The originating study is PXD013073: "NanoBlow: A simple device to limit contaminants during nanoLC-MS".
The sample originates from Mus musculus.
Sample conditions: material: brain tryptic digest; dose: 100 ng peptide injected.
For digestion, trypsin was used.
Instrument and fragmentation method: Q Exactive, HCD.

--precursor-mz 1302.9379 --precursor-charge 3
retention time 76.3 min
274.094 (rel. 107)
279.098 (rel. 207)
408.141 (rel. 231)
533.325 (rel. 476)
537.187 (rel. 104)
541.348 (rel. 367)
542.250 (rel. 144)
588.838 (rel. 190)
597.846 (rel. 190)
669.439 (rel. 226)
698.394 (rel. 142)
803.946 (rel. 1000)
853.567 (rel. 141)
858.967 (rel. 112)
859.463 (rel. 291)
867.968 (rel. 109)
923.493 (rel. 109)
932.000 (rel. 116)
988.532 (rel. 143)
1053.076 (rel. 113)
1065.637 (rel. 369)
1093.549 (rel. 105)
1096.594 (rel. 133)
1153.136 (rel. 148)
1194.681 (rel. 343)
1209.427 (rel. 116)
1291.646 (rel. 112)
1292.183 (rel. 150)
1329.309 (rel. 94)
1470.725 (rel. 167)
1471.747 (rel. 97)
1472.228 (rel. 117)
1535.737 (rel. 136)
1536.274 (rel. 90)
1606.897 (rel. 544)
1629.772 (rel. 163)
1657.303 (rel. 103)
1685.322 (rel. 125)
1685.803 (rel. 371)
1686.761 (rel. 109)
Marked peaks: {"541.35": "y5", "669.44": "y6 +K", "853.57": "y8 +AI", "1065.64": "y10 +PD", "533.33": "y10^2+", "1194.68": "y11 +E", "597.85": "y11^2+", "1606.90": "y15", "803.95": "y15^2+", "867.97": "y16^2+ +Q", "932.00": "y17^2+ +Q", "988.53": "y18^2+ +L", "1053.08": "y19^2+ +Q[+0.9840]", "1096.59": "y20^2+ +S", "1153.14": "y21^2+ +L", "1292.18": "y23^2+ +YD", "1535.74": "y27^2+", "1657.30": "y30^2+ +GGE", "1685.80": "y31^2+ +G", "279.10": "b2 +YD", "408.14": "b3 +E", "537.19": "b4 +E", "1209.43": "b11", "588.84": "y11-H2O^2+", "858.97": "y16-H2O^2+", "859.46": "y16-NH3^2+", "923.49": "y17-NH3^2+", "542.25": "internal PDTVE"}
Interpretation: YDEEGGGEEDQDYDLSQ[+0.9840]LQQPDTVEPDAIKPVGIR
Estimated probability: 90%
Competing matches: YDEEGGGEEDQDYDLSQLQ[+0.9840]QPDTVEPDAIKPVGIR (prob. 5%)
The peaks do not settle the modification site.
Mods: deamidation on Q17
Monoisotopic mass: 3905.7603 Da
Matched intensity: 82%
Bonds covered: 19 of 34
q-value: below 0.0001
Protein: Cadherin-2 (Cdh2, P15116)
Measured neutral mass: 3905.792 Da
Residues whose order the peaks leave open: Y1-D2, G6-E8, E9-Q11, Y13-D14, P21-V24, P26-D27, A28-I29, P31-R35